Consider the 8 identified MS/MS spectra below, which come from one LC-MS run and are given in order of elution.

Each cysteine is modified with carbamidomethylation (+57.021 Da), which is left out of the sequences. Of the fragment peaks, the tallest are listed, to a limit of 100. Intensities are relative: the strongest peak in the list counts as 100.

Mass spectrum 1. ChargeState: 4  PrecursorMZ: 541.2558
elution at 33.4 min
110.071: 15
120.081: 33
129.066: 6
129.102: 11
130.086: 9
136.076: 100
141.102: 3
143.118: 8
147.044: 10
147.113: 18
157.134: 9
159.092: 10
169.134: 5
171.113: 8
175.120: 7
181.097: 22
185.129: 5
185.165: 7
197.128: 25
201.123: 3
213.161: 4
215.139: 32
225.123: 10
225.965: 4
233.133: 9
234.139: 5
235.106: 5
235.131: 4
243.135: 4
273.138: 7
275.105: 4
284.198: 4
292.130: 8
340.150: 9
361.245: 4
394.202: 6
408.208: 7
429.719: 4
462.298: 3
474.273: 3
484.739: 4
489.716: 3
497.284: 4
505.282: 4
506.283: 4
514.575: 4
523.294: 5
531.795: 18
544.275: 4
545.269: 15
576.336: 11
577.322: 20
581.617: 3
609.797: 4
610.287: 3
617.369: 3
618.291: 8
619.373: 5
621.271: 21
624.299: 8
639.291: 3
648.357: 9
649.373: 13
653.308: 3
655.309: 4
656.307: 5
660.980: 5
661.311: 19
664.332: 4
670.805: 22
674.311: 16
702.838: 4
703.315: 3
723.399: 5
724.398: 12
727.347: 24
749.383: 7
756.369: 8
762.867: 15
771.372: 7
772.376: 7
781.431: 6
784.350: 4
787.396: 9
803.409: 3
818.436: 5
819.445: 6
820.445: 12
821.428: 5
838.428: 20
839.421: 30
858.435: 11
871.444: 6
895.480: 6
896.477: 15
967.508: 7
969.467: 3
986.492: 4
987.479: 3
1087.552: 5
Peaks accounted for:
ion	m/z
y1	147.113
y4	408.208
y5	545.269
y5^2	273.138
y6	674.311
y7	787.396
y7^2	394.202
y8	858.435
y8^2	429.719
y9	986.492
y10	1087.552
y10^2	544.275
y11^2	609.797
y12^2	702.838
y13^2	771.372
y13^3	514.575
y16^3	624.299
b2	292.130
y1-H2O	129.102
y1-NH3	130.086
y6-H2O	656.307
y9-NH3	969.467
y9-H2O^2	484.739
b2-NH3	275.105
immonium H	110.071
immonium Y	136.076
immonium W	159.092
Match: YQETVHWMTQALEHSSSK, firm, 99%
Theoretical neutral mass: 2160.9899 Da
Matched intensity: 32%
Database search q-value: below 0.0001
Residues whose order the peaks leave open: Y1-Q2, E3-V5

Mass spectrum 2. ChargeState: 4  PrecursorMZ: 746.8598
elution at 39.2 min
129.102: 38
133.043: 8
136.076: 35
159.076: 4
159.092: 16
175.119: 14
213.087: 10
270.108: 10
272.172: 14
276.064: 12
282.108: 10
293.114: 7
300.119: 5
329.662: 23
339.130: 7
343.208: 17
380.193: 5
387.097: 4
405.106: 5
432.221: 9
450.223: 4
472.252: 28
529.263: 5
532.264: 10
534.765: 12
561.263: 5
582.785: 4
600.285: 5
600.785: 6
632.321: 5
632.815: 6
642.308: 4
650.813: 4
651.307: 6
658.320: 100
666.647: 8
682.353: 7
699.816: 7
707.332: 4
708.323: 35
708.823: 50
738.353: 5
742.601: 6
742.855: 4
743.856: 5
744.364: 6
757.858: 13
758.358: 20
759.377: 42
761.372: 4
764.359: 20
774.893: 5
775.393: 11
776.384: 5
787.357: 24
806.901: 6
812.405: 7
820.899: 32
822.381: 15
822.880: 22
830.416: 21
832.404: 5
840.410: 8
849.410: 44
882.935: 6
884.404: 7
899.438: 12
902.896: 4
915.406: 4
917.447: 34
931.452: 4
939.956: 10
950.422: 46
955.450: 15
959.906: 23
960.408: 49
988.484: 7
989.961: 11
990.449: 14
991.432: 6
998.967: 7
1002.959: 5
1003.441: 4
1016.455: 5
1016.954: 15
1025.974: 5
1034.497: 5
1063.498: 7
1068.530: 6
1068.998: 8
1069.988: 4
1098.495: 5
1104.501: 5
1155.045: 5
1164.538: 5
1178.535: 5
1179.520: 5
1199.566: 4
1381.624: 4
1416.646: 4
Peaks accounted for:
ion	m/z
y1	175.119
y2	272.172
y3	343.208
y4	472.252
y6	759.377
y6^2	380.193
y7	830.416
y8	917.447
y9	988.484
b5	529.263
b11^2	582.785
b14^2	764.359
b15^2	820.899
b16^2	849.410
b18^2	955.450
b19^2	998.967
y7-H2O	812.405
y8-H2O	899.438
y8-H2O^2	450.223
b16-H2O^2	840.410
b19-H2O^2	989.961
b19-NH3^2	990.449
b20-NH3^2	1025.974
b21-H2O^2	1068.998
b23-H2O^2	1155.045
precursor-NH3^4	742.601
internal SA	159.076
internal PD	213.087
internal GPD	270.108
internal PDS-H2O	282.108
internal PDS	300.119
precursor-NH3^4 isotope	742.855
Match: STKPDSPTNVHFTDIGPDSASATWEAPR, firm, 99%
Theoretical neutral mass: 2983.3948 Da
Matched intensity: 34%
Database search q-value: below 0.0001
Residues whose order the peaks leave open: S1-D5, S6-H11, F12-D14, P17-D18, T23-W24

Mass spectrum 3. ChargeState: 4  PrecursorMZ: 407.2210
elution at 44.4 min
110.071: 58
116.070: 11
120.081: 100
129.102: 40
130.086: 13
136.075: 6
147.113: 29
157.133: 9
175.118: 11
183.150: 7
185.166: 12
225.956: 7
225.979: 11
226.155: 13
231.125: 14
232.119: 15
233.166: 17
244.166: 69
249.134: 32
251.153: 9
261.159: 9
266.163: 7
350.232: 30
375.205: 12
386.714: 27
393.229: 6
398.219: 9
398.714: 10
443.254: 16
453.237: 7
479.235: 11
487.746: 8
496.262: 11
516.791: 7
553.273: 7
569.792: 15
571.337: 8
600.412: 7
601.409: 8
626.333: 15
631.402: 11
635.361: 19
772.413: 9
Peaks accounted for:
ion	m/z
y1	147.113
y2	244.166
y3	375.205
y5	635.361
y6	772.413
y6^2	386.714
y7^2	443.254
y8^2	516.791
b2	266.163
b8^2	496.262
b9^2	569.792
b10^2	626.333
y1-H2O	129.102
y1-NH3	130.086
y2-H2O	226.155
b2-NH3	249.134
b4-NH3^2	232.119
b8-NH3^2	487.746
internal FL-CO	233.166
internal LH	251.153
internal FL	261.159
internal FLH	398.219
immonium H	110.071
immonium F	120.081
Match: KHVDNFLHFLMPK, firm, 99%
Theoretical neutral mass: 1624.8548 Da
Matched intensity: 74%
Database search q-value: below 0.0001
Residues whose order the peaks leave open: K1-H2, V3-N5

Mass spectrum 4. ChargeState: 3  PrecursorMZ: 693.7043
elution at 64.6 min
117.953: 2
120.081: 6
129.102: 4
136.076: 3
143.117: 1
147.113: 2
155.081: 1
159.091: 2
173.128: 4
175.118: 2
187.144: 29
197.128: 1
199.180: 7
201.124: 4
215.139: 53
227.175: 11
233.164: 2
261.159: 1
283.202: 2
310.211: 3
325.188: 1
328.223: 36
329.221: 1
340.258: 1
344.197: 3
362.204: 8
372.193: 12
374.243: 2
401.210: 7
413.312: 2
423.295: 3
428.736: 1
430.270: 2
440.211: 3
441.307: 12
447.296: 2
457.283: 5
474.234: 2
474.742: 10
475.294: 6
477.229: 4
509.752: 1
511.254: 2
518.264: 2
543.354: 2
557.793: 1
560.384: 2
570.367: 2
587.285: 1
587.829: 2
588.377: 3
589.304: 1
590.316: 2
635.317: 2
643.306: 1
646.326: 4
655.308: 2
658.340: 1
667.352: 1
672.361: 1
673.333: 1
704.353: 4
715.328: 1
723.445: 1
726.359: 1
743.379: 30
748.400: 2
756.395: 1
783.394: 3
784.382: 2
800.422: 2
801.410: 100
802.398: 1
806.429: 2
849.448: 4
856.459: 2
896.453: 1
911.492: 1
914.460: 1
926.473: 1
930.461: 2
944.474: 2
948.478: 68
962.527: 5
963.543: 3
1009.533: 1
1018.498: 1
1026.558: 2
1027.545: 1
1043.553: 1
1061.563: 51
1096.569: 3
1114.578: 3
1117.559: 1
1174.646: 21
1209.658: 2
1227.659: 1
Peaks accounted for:
ion	m/z
y1	147.113
y4	475.294
y5	635.317
y6	748.400
y7	849.448
y8	962.527
y12^2	704.353
b6	672.361
b7	800.422
b8^2	474.234
b9	1018.498
b9^2	509.752
b10	1117.559
y1-H2O	129.102
y4-H2O	457.283
b7-NH3	783.394
immonium F	120.081
Match: KPAEFVQM[Oxidation]AVLTLCSQLK, good, 90%
Theoretical neutral mass: 2078.0904 Da
Matched intensity: 8%
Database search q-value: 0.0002
Residues whose order the peaks leave open: K1-V6, S15-L17

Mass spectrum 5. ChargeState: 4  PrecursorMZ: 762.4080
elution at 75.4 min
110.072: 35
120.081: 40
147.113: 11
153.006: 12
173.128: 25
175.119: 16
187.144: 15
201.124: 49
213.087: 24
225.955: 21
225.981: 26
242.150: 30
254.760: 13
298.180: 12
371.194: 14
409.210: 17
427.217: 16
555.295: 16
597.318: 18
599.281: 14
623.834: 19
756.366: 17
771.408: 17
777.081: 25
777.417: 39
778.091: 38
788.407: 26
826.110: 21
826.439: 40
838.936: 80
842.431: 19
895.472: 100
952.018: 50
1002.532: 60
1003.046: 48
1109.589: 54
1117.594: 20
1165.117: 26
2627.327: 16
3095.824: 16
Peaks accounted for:
ion	m/z
y1	175.119
y7	842.431
y10	1109.589
y10^2	555.295
y11^2	623.834
y14^2	788.407
y15^2	838.936
y16^2	895.472
y16^3	597.318
y17^2	952.018
y18^2	1002.532
y21^2	1165.117
y21^3	777.081
y22^3	826.110
b2	201.124
a2	173.128
internal PD	213.087
internal IQ	242.150
internal IQE	371.194
internal PDIT	427.217
immonium H	110.072
immonium F	120.081
y21^3 isotope	777.417
y22^3 isotope	826.439
Match: SIIQEFPDITILTTEVHPVAPTHFGQR, good, 90%
Theoretical neutral mass: 3045.5924 Da
Matched intensity: 73%
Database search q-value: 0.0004
Organism: Scophthalmus maximus
Residues whose order the peaks leave open: S1-I2, I3-E5, P7-I9, T14-V16, P18-A20, P21-Q26

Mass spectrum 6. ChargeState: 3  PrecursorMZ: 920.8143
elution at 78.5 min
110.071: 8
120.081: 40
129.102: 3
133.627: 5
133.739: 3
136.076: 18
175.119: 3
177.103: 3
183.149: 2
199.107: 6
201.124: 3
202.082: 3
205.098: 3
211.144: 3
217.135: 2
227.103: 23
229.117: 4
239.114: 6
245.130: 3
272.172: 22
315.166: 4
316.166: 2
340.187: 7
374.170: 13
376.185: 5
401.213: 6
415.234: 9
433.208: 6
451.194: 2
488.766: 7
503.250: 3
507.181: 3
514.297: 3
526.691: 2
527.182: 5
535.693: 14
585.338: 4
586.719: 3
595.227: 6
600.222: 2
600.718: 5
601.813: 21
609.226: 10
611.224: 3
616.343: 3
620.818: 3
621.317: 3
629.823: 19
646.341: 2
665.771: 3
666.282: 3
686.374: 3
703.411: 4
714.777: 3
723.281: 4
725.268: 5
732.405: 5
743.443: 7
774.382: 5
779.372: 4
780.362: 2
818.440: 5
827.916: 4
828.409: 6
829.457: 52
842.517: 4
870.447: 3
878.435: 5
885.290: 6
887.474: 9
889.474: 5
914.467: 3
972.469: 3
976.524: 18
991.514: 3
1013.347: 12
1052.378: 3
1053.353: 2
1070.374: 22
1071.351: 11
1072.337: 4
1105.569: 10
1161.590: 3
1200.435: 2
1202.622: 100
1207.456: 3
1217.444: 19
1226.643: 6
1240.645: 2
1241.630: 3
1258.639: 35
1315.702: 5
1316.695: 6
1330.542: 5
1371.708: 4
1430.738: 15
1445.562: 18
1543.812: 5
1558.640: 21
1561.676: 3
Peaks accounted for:
ion	m/z
y1	175.119
y7	703.411
y8	818.440
y9	889.474
y12	1161.590
y13	1258.639
y13^2	629.823
b2	202.082
b3	315.166
b8	774.382
b9	887.474
b12	1226.643
y3-NH3	316.166
y8-NH3^2	401.213
y13-H2O^2	620.818
b9-NH3	870.447
immonium Y	136.076
y13-H2O^2 isotope	621.317
Match: SNLVGM[Oxidation]GVIPLEYLPGNTADSLGLTGR, good, 90%
Theoretical neutral mass: 2759.4164 Da
Matched intensity: 16%
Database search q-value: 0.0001
Residues whose order the peaks leave open: S1-N2, V4-V8, P10-E12, Y13-L14, G16-T18, S21-G26

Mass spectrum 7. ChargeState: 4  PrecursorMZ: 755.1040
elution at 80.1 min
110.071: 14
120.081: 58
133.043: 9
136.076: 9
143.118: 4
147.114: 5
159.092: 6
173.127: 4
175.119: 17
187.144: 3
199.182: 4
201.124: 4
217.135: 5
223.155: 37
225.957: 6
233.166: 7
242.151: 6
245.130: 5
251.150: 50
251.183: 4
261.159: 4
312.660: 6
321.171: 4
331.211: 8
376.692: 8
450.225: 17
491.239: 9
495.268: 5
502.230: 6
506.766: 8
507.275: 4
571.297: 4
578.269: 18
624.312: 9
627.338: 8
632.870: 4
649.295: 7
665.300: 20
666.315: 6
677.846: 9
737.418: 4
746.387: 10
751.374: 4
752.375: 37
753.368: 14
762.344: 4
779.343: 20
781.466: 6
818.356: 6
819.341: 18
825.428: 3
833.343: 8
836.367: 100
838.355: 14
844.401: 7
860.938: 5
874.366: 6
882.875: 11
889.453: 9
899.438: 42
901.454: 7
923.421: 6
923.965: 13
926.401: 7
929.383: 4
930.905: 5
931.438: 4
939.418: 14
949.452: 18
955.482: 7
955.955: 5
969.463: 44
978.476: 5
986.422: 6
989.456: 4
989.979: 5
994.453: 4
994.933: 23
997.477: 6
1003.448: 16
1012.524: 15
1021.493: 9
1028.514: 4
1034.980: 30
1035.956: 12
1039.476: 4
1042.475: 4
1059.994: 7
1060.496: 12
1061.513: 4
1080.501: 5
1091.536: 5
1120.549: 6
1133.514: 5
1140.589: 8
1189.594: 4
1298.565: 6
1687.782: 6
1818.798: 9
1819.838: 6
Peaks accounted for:
ion	m/z
y1	175.119
y3	331.211
y4	491.239
y5	578.269
y6	665.300
y7	779.343
y8	836.367
y9	949.452
y10	1080.501
y15^2	833.343
y16^2	882.875
y17^2	939.418
y18^2	1003.448
y19^2	1059.994
y20^2	1133.514
b2	251.150
b4	495.268
b5	624.312
b5^2	312.660
b6	752.375
b6^2	376.692
b7	899.438
b7^2	450.225
b8	1012.524
b8^2	506.766
b9	1140.589
b10^2	627.338
b13^2	825.428
b14^2	860.938
b15^2	889.453
b16^2	969.463
b17^2	1034.980
b18^2	1091.536
y8-H2O	818.356
y8-NH3	819.341
y9-H2O	931.438
y16-NH3^2	874.366
y17-NH3^2	930.905
y18-H2O^2	994.453
y18-NH3^2	994.933
a2	223.155
internal PF-CO	217.135
internal FI-CO	233.166
internal IQ	242.151
internal PF	245.130
internal FI	261.159
internal PFEQ	502.230
internal PFEQF	649.295
immonium H	110.071
immonium F	120.081
immonium C(cam)	133.043
y19^2 isotope	1060.496
Match: HIPFEQFIQLVCHAGCMIGNSSCGVR, firm, 99%
Theoretical neutral mass: 3016.3928 Da
Matched intensity: 74%
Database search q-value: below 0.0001
Residues whose order the peaks leave open: H1-I2, P3-F4, C12-H13, G24-V25

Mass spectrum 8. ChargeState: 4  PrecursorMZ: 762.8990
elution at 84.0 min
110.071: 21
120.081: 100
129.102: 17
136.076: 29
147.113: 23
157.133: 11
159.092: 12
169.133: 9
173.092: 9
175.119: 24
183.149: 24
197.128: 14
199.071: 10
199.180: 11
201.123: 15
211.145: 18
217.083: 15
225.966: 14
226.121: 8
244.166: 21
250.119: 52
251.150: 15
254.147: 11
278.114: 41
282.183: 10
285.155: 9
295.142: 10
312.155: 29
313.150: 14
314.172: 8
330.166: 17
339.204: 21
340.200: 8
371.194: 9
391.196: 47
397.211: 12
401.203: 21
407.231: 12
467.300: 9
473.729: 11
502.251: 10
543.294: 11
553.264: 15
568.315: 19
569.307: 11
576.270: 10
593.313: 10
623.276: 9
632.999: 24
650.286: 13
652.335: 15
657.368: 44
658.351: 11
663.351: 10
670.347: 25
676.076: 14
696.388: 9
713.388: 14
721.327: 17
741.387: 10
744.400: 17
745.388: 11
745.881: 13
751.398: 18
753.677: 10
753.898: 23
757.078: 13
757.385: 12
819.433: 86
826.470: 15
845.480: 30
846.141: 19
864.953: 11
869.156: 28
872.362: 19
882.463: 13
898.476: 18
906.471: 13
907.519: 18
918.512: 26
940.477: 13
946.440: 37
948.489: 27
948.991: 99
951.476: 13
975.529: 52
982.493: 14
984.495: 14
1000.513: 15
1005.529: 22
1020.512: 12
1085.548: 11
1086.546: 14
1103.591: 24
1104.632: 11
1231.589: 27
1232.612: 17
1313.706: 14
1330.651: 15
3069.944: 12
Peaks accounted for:
ion	m/z
y1	147.113
y2	244.166
y3	407.231
y8	819.433
y9	918.512
y10	975.529
y11	1103.591
y13	1313.706
y13^2	657.368
b2	217.083
b3	330.166
b4	401.203
b5	502.251
b10	1000.513
y1-H2O	129.102
y7-NH3	745.388
y11-NH3	1086.546
y15-H2O^2	741.387
b2-H2O	199.071
b3-H2O	312.155
b7-H2O	670.347
b10-H2O	982.493
internal QGV	285.155
internal PSQ-H2O	295.142
internal PSQ	313.150
internal PIQ	339.204
internal SVPS	371.194
internal VQY	391.196
internal GEPI	397.211
internal PSQIAA	568.315
immonium F	120.081
immonium Y	136.076
Match: DTLATSVPSQIAAFFGEPIQGVGGAVQYPK, good, 90%
Theoretical neutral mass: 3047.5604 Da
Matched intensity: 40%
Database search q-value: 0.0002
Residues whose order the peaks leave open: D1-T2, S6-Q10, I11-E17, P18-I19, G23-Q27

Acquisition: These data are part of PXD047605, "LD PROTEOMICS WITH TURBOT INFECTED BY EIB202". The sample comes from Scophthalmus maximus. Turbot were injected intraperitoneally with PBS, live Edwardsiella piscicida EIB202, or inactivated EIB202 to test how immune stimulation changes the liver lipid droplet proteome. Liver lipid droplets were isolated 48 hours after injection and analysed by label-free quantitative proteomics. Protease for the digest: trypsin. Precursors were fragmented using HCD; instrument: Q Exactive HF.